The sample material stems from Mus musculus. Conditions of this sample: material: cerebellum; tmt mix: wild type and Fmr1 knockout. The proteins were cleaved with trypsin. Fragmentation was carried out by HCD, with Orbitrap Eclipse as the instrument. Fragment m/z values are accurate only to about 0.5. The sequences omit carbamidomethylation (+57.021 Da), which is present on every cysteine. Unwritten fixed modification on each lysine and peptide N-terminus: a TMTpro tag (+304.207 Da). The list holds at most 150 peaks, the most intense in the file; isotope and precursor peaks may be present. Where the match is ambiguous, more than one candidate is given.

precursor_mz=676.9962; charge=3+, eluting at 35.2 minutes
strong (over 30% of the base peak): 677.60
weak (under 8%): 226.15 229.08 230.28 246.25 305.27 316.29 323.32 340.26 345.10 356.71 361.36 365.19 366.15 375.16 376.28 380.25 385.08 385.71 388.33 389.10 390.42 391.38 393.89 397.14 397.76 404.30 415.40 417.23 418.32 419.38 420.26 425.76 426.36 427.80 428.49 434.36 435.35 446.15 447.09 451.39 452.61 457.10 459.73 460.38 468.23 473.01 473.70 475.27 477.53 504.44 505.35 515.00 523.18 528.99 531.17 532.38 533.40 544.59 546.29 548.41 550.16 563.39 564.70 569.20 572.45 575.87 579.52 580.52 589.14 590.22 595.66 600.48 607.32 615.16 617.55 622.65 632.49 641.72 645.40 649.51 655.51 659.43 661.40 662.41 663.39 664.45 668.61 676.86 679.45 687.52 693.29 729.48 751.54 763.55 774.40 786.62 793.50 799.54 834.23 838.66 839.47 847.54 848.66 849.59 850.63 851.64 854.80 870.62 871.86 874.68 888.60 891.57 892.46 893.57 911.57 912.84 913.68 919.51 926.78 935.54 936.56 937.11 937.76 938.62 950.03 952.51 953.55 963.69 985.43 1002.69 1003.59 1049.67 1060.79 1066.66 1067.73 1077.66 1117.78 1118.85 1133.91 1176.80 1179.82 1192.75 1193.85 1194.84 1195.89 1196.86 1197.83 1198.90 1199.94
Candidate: INM(ox)NGINNSSGM(ox)VDAR
Assignment confidence: almost certain
Also possible: none found
PTMs: oxidation on M3 and oxidation on M12
Molecular formula: C74[13C]7H138N24[15N]2O30S2
Theoretical neutral mass: 2027.9689 Da
Precursor mass error: -1.1 ppm
Explained intensity: 16%
Bonds covered: 13 of 15
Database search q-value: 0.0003
Species: Mus musculus
Measured neutral mass: 2027.967 Da
Order taken from the database: N8-S9, A15-R16
Assignments: 246.25 [y2], 418.32 [b1], 850.63 [b5], 679.45 [b3], 1066.66 [y10], 532.38 [b2], 664.45 [y6], 460.38 [y4], 892.46 [b14^2+], 963.69 [b6], 751.54 [y7], 361.36 [y3], 419.38 [b1 isotope], 952.51 [y9], 533.40 [b2 isotope], 390.42 [a1], 1077.66 [b7], 793.50 [b4], 851.64 [b5 isotope], 1067.73 [y10 isotope], 504.44 [a2], 607.32 [y5]